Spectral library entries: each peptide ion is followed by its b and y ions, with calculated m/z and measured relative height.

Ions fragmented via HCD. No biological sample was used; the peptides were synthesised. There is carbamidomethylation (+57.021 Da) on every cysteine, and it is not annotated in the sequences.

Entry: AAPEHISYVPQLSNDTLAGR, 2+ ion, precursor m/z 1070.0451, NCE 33
175.1190 5 y(1)+
232.1404 3 y(2)+
240.1343 4 b(3)+
303.1775 2 y(3)+
416.2616 3 y(4)+
506.2358 35 b(5)+
517.3093 27 y(5)+
619.3198 26 b(6)+
632.3362 4 y(6)+
706.3519 8 b(7)+
833.4112 6 y(8)+
869.4152 8 b(8)+
885.9603 4 y(16)++
946.4952 3 y(9)+
950.4816 2 y(17)++
968.4836 14 b(9)+
999.0080 4 y(18)++
1171.6066 100 y(11)+
1270.6750 19 y(12)+
1433.7383 11 y(13)+
1520.7704 50 y(14)+
1633.8544 14 y(15)+
1770.9133 3 y(16)+

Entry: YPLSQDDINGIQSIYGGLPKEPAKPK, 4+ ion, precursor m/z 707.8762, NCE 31
147.1128 17 y(1)+
244.1656 100 y(2)+
261.1234 12 b(2)+
372.2605 6 y(3)+
374.2074 9 b(3)+
447.7740 19 y(8)++
461.2395 6 b(4)+
532.8268 5 y(10)++
540.3504 37 y(5)+
561.3375 20 y(11)++
642.8691 43 y(12)++
669.3930 8 y(6)+
699.4112 16 y(13)++
704.3250 9 b(6)+
742.9272 42 y(14)++
806.9565 30 y(15)++
819.3519 49 b(7)+
892.0093 4 y(17)++
894.5407 49 y(8)+
932.4360 20 b(8)+
949.0307 4 y(18)++
1046.4789 4 b(9)+
1064.6462 5 y(10)+
1103.5004 22 b(10)+
1121.6677 16 y(11)+
1216.5845 3 b(11)+
1284.7311 15 y(12)+

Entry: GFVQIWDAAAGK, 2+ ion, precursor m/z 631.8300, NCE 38
147.1128 23 y(1)+
204.1343 63 y(2)+
205.0972 100 b(2)+
275.1714 81 y(3)+
304.1656 40 b(3)+
346.2085 55 y(4)+
359.6796 3 y(7)++
417.2456 70 y(5)+
432.2242 7 b(4)+
532.2725 59 y(6)+
545.3082 2 b(5)+
718.3519 86 y(7)+
831.4359 46 y(8)+
959.4945 10 y(9)+
1058.5629 4 y(10)+

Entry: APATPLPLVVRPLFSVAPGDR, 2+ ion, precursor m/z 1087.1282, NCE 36
169.0972 35 b(2)+
175.1190 100 y(1)+
240.1343 25 b(3)+
290.1459 4 y(2)+
341.1819 27 b(4)+
347.1674 2 y(3)+
438.2347 4 b(5)+
444.2201 33 y(4)+
515.2573 13 y(5)+
551.3188 11 b(6)+
614.3256 5 y(6)+
657.3699 2 y(12)++
701.3577 4 y(7)+
706.9041 3 y(13)++
761.4556 2 b(8)+
811.9725 15 y(15)++
848.4261 2 y(8)+
860.5240 2 b(9)+
917.0409 19 y(17)++
961.5101 2 y(9)+
967.5648 6 y(18)++
1003.0833 3 y(19)++
1051.6096 6 y(20)++
1058.5629 36 y(10)+
1115.6935 6 b(11)+
1559.9308 3 b(15)+
1622.9377 2 y(15)+
1658.9993 12 b(16)+
1730.0364 7 b(17)+
1999.1375 15 b(20)+

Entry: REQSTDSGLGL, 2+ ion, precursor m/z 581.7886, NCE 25
132.1019 18 y(1)+
189.1234 87 y(2)+
286.1510 2 b(2)+
302.2074 8 y(3)+
359.1617 1 b(6)++
359.2289 3 y(4)+
402.6778 1 b(7)++
414.2096 5 b(3)+
431.1885 8 b(8)++
446.2609 3 y(5)+
487.7305 13 b(9)++
501.2416 3 b(4)+
516.2413 18 b(10)++
561.2878 1 y(6)+
602.2892 6 b(5)+
662.3356 1 y(7)+
717.3162 13 b(6)+
749.3676 1 y(8)+
804.3483 12 b(7)+
861.3697 94 b(8)+
877.4261 1 y(9)+
974.4537 100 b(9)+
1031.4752 31 b(10)+

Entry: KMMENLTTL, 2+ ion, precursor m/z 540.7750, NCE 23
132.1019 45 y(1)+
233.1496 100 y(2)+
334.1973 11 y(3)+
374.1800 3 b(6)++
391.1832 3 b(3)+
424.7039 10 b(7)++
475.2277 3 b(8)++
520.2258 7 b(4)+
634.2687 11 b(5)+
747.3528 38 b(6)+
848.4005 87 b(7)+
949.4482 66 b(8)+

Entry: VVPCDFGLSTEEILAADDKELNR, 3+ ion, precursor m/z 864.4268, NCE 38
175.1190 36 y(1)+
289.1619 15 y(2)+
296.1969 74 b(3)+
330.1954 4 y(5)++
387.7089 7 y(6)++
402.2459 36 y(3)+
445.2223 4 y(7)++
480.7409 12 y(8)++
516.2595 21 y(9)++
531.2885 27 y(4)+
572.8015 12 y(10)++
629.3435 7 y(11)++
659.3835 94 y(5)+
758.3861 6 y(13)++
774.4105 57 y(6)+
889.4374 41 y(7)+
960.4745 72 y(8)+
1031.5116 100 y(9)+
1144.5957 72 y(10)+
1257.6797 27 y(11)+
1386.7223 22 y(12)+
1515.7649 14 y(13)+

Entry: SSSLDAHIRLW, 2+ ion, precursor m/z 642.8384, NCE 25
175.0713 16 b(2)+
205.0972 74 y(1)+
262.1034 17 b(3)+
318.1812 27 y(2)+
375.1874 9 b(4)+
398.2348 14 y(6)++
455.7483 22 y(7)++
474.2823 69 y(3)+
484.2514 59 b(9)++
490.2144 31 b(5)+
512.2903 31 y(8)++
540.7935 88 b(10)++
555.8063 98 y(9)++
587.3664 63 y(4)+
599.3224 25 y(10)++
698.3104 51 b(7)+
724.4253 76 y(5)+
795.4624 64 y(6)+
811.3945 53 b(8)+
910.4894 100 y(7)+
1023.5734 15 y(8)+
1110.6055 23 y(9)+

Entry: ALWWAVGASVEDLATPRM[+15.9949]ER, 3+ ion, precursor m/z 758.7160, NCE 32
175.1190 13 y(1)+
185.1284 12 b(2)+
371.2078 21 b(3)+
495.2635 24 y(8)++
552.7770 4 y(9)++
557.2871 10 b(4)+
628.3242 9 b(5)+
666.8325 6 y(11)++
710.3484 16 y(12)++
745.8670 12 y(13)++
774.3777 83 y(14)++
823.9120 71 y(15)++
859.4305 100 y(16)++
952.4702 49 y(17)++
989.5197 5 y(8)+
1045.5099 10 y(18)++

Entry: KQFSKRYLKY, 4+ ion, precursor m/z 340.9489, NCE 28
182.0812 100 y(1)+
310.1761 25 y(2)+
319.8554 10 y(7)+++
351.2064 9 b(8)+++
368.8782 23 y(8)+++
371.7159 19 y(5)++
388.2323 99 b(6)++
404.2292 10 b(3)+
411.5644 27 y(9)+++
435.7634 55 y(6)++
479.2794 80 y(7)++
526.3060 73 b(8)++
552.8137 27 y(8)++

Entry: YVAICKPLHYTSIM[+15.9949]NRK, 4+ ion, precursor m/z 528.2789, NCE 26
147.1128 1 y(1)+
263.1390 14 b(2)+
282.6497 1 y(4)++
334.1761 4 b(3)+
382.7078 1 y(6)++
389.1976 1 y(9)+++
417.2568 1 y(3)+
433.2317 1 y(7)++
447.2602 1 b(4)+
459.2432 1 y(11)+++
501.9415 1 y(12)+++
514.7633 3 y(8)++
541.7944 1 b(9)++
555.2851 14 y(13)+++
564.2922 2 y(4)+
565.2862 1 b(14)+++
583.2928 2 y(9)++
592.9798 12 y(14)+++
603.3005 1 b(15)+++
616.6588 100 y(15)+++
623.3260 1 b(10)++
649.6816 11 y(16)+++
677.3763 1 y(5)+
688.3612 8 y(11)++
717.3659 1 b(12)++
752.4086 5 y(12)++
764.4083 1 y(6)+
832.4240 9 y(13)++
832.4386 9 b(7)+
847.4257 1 b(14)++
865.4560 3 y(7)+
888.9660 1 y(14)++
1028.5193 1 y(8)+
1375.7151 1 y(11)+

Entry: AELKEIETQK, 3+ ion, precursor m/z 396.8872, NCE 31
147.1128 43 y(1)+
201.0870 56 b(2)+
275.1714 19 y(2)+
314.1711 2 b(3)+
376.2191 66 y(3)+
407.2213 2 b(7)++
438.2453 52 y(7)++
442.2660 2 b(4)+
494.7873 29 y(8)++
505.2617 49 y(4)+
559.3086 3 y(9)++
571.3086 28 b(5)+
618.3457 45 y(5)+
684.3926 8 b(6)+
747.3883 100 y(6)+
875.4833 17 y(7)+

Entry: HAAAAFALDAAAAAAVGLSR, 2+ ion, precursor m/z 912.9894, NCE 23
175.1190 14 y(1)+
209.1033 93 b(2)+
262.1510 16 y(2)+
280.1404 31 b(3)+
351.1775 54 b(4)+
375.2350 6 y(3)+
422.2146 83 b(5)+
432.2565 68 y(4)+
531.3250 32 y(5)+
569.2831 83 b(6)+
602.3621 43 y(6)+
640.3202 81 b(7)+
673.3992 50 y(7)+
744.4363 58 y(8)+
753.4042 80 b(8)+
815.4734 75 y(9)+
868.4312 83 b(9)+
886.5105 58 y(10)+
939.4683 53 b(10)+
957.5476 75 y(11)+
1010.5054 65 b(11)+
1072.5746 100 y(12)+
1081.5425 50 b(12)+
1152.5796 35 b(13)+
1185.6586 75 y(13)+
1223.6167 30 b(14)+
1256.6957 79 y(14)+
1294.6538 17 b(15)+
1393.7223 34 b(16)+
1403.7642 54 y(15)+
1474.8013 39 y(16)+
1545.8384 22 y(17)+
1616.8755 33 y(18)+

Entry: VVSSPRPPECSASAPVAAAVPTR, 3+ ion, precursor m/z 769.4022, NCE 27
175.1190 9 y(1)+
286.1761 19 b(3)+
343.2032 3 y(7)++
373.2194 25 y(3)+
441.2638 50 y(9)++
472.2878 12 y(4)+
476.7823 4 y(10)++
543.3250 16 y(5)+
555.2740 3 b(10)++
598.7900 4 b(11)++
614.3621 23 y(6)+
626.3621 7 b(6)+
634.3086 6 b(12)++
677.8246 7 b(13)++
685.3992 39 y(7)+
713.3432 8 b(14)++
761.8696 3 b(15)++
784.4676 8 y(8)+
811.4037 2 b(16)++
840.9223 3 y(17)++
846.9223 3 b(17)++
881.5203 100 y(9)+
952.5574 6 y(10)+
967.4937 18 b(20)++
967.4993 18 y(19)++
1011.0153 28 y(20)++
1016.0200 31 b(21)++
1039.5895 12 y(11)+
1054.5312 2 y(21)++
1267.6100 5 b(12)+
1354.6420 4 b(13)+
1425.6791 21 b(14)+